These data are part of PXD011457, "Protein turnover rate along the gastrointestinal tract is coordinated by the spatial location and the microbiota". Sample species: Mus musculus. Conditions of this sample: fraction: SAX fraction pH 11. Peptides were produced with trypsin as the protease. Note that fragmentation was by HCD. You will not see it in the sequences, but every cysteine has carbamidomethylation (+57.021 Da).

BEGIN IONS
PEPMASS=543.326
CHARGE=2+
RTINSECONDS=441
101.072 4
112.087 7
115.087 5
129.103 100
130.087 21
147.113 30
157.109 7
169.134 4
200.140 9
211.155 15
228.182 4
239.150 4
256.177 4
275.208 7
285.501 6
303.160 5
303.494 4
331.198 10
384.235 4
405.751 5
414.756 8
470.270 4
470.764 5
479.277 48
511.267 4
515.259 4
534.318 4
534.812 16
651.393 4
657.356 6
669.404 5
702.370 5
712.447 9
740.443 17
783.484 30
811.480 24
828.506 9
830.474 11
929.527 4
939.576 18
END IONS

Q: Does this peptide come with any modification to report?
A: Nope.

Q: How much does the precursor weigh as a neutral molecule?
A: 1084.637 Da, obtained as 2 × (m/z − 1.00728).

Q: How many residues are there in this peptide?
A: The peptide is 9 residues long.

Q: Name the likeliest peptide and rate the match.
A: RVPLTSREK
Confidence: 0.99

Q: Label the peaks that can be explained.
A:
imm R-NH3: 112.09
y1-H2O: 129.10
y1-NH3: 130.09
y1: 147.11
a2: 228.18
b2-NH3: 239.15
b2: 256.18
b7^2+: 405.75
b8^2+: 470.27
precursor-H2O^2+: 534.32
precursor-NH3^2+: 534.81
y7: 830.47

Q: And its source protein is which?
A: N-acetylgalactosaminyltransferase 7 (Galnt7, Q80VA0), residues 364 to 372.